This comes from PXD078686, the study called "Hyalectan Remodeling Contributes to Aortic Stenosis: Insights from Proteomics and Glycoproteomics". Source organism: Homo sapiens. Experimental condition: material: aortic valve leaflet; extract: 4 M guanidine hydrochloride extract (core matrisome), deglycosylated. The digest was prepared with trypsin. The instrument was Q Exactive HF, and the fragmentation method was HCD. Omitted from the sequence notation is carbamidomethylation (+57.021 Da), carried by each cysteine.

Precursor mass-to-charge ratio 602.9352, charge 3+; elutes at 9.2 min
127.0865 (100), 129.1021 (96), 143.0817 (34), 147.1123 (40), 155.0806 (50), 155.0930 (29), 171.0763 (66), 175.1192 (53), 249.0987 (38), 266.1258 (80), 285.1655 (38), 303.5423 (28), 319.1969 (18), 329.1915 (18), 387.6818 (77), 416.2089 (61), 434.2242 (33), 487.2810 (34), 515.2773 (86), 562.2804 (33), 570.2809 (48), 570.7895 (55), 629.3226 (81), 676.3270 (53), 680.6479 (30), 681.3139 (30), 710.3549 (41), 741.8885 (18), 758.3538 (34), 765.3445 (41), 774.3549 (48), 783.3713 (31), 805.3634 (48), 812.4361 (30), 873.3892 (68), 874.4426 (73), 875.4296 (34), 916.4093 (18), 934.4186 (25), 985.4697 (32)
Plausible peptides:
#1 RQMVNEDEENQDTAK: 99%
Formula: C70H115N23O31S
Theoretical neutral mass: 1805.7850 Da
Precursor mass error: -0.7 ppm
Share of listed intensity explained: 41%
Protein match: Nexilin (NEXN, Q0ZGT2)
Species: Homo sapiens
Residues whose order the peaks leave open: R1-Q2, T13-A14
Peaks accounted for: 129.1021 = y1-H2O, 147.1123 = y1, 285.1655 = b2, 319.1969 = y3, 416.2089 = b3, 434.2242 = y4, 487.2810 = a4, 515.2773 = b4, 562.2804 = y5, 629.3226 = b5, 676.3270 = y6, 758.3538 = b6, 805.3634 = y7, 873.3892 = b7, 916.4093 = y8-H2O, 934.4186 = y8